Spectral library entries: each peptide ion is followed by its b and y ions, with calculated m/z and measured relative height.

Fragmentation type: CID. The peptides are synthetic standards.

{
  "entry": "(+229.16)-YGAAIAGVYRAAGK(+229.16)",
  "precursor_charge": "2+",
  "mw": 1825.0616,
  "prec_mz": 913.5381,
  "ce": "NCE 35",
  "peak_list": [[376.276, 220, "y1"], [393.234, 260, "b1"], [433.297, 230, "y2"], [450.255, 230, "b2"], [497.306, 80, "y7++"], [504.334, 100, "y3"], [521.292, 490, "b3"], [525.817, 100, "y8++"], [561.335, 80, "y9++"], [575.371, 280, "y4"], [592.329, 999, "b4"], [617.877, 90, "y10++"], [626.356, 130, "b10++"], [653.396, 100, "y11++"], [661.875, 80, "b11++"], [688.914, 30, "y12++"], [697.393, 140, "b12++"], [705.413, 799, "b5"], [717.425, 220, "y13++"], [725.904, 210, "b13++"], [731.473, 220, "y5"], [776.450, 609, "b6"], [833.472, 390, "b7"], [894.536, 330, "y6"], [932.540, 260, "b8"], [993.604, 240, "y7"], [1050.626, 689, "y8"], [1095.604, 180, "b9"], [1121.663, 999, "y9"], [1234.747, 450, "y10"], [1251.705, 160, "b10"], [1305.784, 380, "y11"], [1322.742, 280, "b11"], [1376.821, 190, "y12"], [1393.779, 140, "b12"], [1433.843, 669, "y13"], [1450.800, 150, "b13"]]
}

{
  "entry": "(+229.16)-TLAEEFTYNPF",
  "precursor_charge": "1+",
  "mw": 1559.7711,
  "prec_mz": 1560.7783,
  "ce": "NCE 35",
  "peak_list": [[515.339, 20, "b3"], [644.382, 50, "b4"], [773.424, 120, "b5"], [920.493, 140, "b6"], [1021.540, 180, "b7"], [1184.604, 170, "b8"], [1298.647, 999, "b9"], [1395.699, 70, "b10"]]
}

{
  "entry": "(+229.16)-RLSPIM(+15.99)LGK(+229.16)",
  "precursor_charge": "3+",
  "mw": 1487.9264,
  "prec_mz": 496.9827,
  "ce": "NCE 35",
  "peak_list": [[376.276, 143, "y1"], [398.766, 285, "b5++"], [433.297, 999, "y2"], [452.280, 143, "y6++"], [472.283, 571, "b6++"], [528.826, 143, "b7++"], [546.381, 571, "y3"]]
}

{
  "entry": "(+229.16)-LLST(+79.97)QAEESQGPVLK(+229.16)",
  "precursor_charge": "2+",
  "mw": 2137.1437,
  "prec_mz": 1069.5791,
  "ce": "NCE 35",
  "peak_list": [[343.254, 170, "b1"], [376.276, 739, "y1"], [456.338, 599, "b2"], [479.300, 10, "y7++"], [489.360, 500, "y2"], [543.370, 190, "b3"], [543.821, 50, "y8++"], [588.428, 70, "y3"], [608.343, 220, "y9++"], [643.861, 80, "y10++"], [685.481, 519, "y4"], [707.891, 40, "y11++"], [724.384, 100, "b4"], [742.502, 999, "y5"], [798.398, 60, "y12++"], [841.914, 310, "y13++"], [852.443, 220, "b5"], [870.561, 360, "y6"], [898.456, 290, "y14++"], [923.480, 529, "b6"], [957.593, 729, "y7"], [1052.523, 849, "b7"], [1086.636, 460, "y8"], [1181.565, 290, "b8"], [1215.678, 390, "y9"], [1268.597, 280, "b9"], [1286.715, 519, "y10"], [1396.656, 440, "b10"], [1414.774, 889, "y11"], [1453.677, 190, "b11"], [1550.730, 10, "b12"], [1595.788, 70, "y12"], [1649.798, 180, "b13"], [1682.820, 100, "y13"], [1762.883, 390, "b14"], [1795.904, 110, "y14"]]
}

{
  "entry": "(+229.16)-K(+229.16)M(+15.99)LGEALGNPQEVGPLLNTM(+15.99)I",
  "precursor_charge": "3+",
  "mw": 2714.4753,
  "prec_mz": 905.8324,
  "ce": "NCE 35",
  "peak_list": [[380.185, 20, "y3"], [452.788, 10, "b4++"], [494.228, 40, "y4"], [517.309, 20, "b5++"], [552.828, 30, "b6++"], [587.428, 50, "b1"], [607.312, 30, "y5"], [609.370, 50, "b7++"], [637.881, 40, "b8++"], [694.902, 200, "b9++"], [734.464, 20, "b2"], [743.429, 30, "b10++"], [807.458, 170, "b11++"], [817.449, 90, "y7"], [847.548, 20, "b3"], [871.979, 460, "b12++"], [874.470, 579, "y8"], [921.513, 999, "b13++"], [950.024, 300, "b14++"], [973.539, 70, "y9"], [998.551, 10, "b15++"], [1055.093, 260, "b16++"], [1102.581, 40, "y10"], [1104.649, 10, "b6"], [1111.635, 539, "b17++"], [1168.656, 190, "b18++"], [1217.733, 10, "b7"], [1219.180, 100, "b19++"], [1292.698, 20, "b20++"], [1327.693, 60, "y12"], [1388.797, 30, "b9"]]
}

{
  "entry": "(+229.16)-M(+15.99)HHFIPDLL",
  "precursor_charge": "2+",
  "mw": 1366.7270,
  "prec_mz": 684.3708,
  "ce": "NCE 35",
  "peak_list": [[245.186, 30, "y2"], [377.206, 10, "b1"], [399.700, 90, "b4++"], [456.242, 210, "b5++"], [457.266, 559, "y4"], [504.768, 20, "b6++"], [514.265, 50, "b2"], [562.281, 290, "b7++"], [570.350, 110, "y5"], [618.823, 330, "b8++"], [651.323, 130, "b3"], [717.418, 20, "y6"], [798.392, 160, "b4"], [854.477, 30, "y7"], [911.476, 999, "b5"]]
}

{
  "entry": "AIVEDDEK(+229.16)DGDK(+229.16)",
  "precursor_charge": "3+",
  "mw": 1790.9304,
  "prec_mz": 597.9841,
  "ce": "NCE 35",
  "peak_list": [[185.128, 74, "b2"], [284.197, 92, "b3"], [376.276, 333, "y1"], [413.239, 92, "b4"], [491.303, 185, "y2"], [510.808, 370, "y5++"], [528.266, 130, "b5"], [548.324, 481, "y3"], [565.301, 703, "b8++"], [622.814, 462, "b9++"], [632.843, 203, "y7++"], [643.293, 111, "b6"], [651.325, 240, "b10++"], [663.351, 407, "y4"], [690.356, 500, "y8++"], [708.838, 259, "b11++"], [754.878, 666, "y9++"], [772.336, 130, "b7"], [804.412, 999, "y10++"]]
}